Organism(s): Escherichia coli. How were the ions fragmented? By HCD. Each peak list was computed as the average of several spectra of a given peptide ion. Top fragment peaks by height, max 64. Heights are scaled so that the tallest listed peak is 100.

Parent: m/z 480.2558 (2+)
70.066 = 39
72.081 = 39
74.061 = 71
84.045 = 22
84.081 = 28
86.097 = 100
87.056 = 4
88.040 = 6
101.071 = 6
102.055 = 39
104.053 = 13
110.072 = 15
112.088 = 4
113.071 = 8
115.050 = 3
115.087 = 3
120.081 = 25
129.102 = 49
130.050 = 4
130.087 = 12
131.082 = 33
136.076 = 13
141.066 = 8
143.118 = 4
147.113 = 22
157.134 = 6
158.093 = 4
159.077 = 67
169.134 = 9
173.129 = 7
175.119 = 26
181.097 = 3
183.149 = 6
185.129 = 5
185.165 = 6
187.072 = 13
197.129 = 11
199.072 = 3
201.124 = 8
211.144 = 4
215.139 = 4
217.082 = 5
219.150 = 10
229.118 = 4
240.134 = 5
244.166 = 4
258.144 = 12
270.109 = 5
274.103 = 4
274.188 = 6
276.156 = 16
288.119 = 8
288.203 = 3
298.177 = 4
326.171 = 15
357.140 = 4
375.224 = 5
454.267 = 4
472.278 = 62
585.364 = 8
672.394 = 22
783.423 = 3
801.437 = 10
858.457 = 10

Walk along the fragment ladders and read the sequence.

The precursor's neutral mass is 958.497 Da, given m/z 480.2558 and charge 2+.

y series, C-terminal residue first, counted from water plus a proton (19.018):
y1 147.113: +128.095 = K
y2 276.156: +129.043 = E
y3 375.224: +99.068 = V
y4 472.278: +97.054 = P
y5 585.364: +113.086 = L/I
y6 672.394: +87.030 = S
y7 801.437: +129.043 = E
y8 858.457: +57.020 = G
MH+ minus the last y ion: 101.05 = T

From the N-terminus, the b series, with one proton (1.007) as its origin:
b2 159.077: +158.070 = possibly A + S, or G + T
b3 288.119: +129.042 = E

The spectrum is assigned to TGESLPVEK, calculated mass 958.497 Da. These steps cannot tell L from I.

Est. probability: 99%
Ions assigned:
70.066: imm(P)
72.081: imm(V)
74.061: a1
84.045: imm(E-H2O)
84.081: imm(K-NH3)
86.097: imm(L/I)
102.055: imm(E)
129.102: y1-H2O
130.087: y1-NH3
131.082: a2
141.066: b2-H2O
147.113: y1
159.077: b2
169.134: int. PV-CO
173.129: int. SL-CO
183.149: int. LP-CO
187.072: int. GE
197.129: int. PV
199.072: int. ES-H2O
201.124: int. SL
211.144: int. LP
217.082: int. ES
229.118: int. VE
258.144: y2-H2O
270.109: b3-H2O
274.103: int. GES
276.156: y2
288.119: b3
298.177: int. SLP
326.171: int. PVE
357.140: b4-H2O
375.224: y3
454.267: y4-H2O
472.278: y4
585.364: y5
672.394: y6
783.423: y7-H2O
801.437: y7
858.457: y8